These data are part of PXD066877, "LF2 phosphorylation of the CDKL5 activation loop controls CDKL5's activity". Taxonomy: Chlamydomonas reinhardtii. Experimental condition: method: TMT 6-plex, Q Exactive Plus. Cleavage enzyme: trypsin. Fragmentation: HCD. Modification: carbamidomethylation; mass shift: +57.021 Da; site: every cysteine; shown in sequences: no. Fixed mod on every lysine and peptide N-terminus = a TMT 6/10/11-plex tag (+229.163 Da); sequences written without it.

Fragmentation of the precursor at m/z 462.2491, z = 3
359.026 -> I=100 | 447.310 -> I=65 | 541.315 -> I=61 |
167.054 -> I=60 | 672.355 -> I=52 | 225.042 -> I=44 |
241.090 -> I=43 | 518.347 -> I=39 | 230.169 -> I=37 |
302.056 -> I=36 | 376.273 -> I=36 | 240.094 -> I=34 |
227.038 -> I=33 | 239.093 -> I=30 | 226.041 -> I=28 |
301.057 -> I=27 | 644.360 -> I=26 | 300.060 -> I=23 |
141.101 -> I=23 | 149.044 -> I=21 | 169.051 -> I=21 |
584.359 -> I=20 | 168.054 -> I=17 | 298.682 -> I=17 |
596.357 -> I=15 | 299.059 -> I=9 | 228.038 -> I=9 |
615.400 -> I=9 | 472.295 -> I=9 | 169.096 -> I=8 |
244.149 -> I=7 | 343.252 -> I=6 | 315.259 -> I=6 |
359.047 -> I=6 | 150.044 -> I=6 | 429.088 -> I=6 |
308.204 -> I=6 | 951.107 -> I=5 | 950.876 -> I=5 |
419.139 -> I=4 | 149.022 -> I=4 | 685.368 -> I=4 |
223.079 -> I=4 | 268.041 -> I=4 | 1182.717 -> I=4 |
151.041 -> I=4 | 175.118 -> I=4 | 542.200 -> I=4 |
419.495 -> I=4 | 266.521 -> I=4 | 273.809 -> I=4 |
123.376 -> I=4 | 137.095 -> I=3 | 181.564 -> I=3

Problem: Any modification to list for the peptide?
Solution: Yes, list phosphorylation on S3.

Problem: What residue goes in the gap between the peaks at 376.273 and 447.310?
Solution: Observed difference: 71.037. Matching residue: alanine (A). Residue mass: 71.037.

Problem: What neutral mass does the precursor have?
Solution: Result 1383.725 Da; calc: (m/z − 1.00728) × 3.

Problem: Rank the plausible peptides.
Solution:
* LES(+79.97)MPAAK (almost certain)

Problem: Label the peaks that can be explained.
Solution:
intact tag	230.169
y4^2	308.204
a1	315.259
b1	343.252
y1	376.273
y2	447.310
b2	472.295
y3	518.347
b3-H3PO4	541.315
y4	615.400
b4-H3PO4	672.355

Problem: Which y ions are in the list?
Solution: y1, y2, y3 and y4.

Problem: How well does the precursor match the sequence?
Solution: The error is +1.1 ppm relative to the theoretical m/z of 462.2486.

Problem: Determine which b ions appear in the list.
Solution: b1 and b2.

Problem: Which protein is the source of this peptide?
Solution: Uncharacterized protein (CHLRE_07g325751v5, A0A2K3DJH0), residues 648 to 655.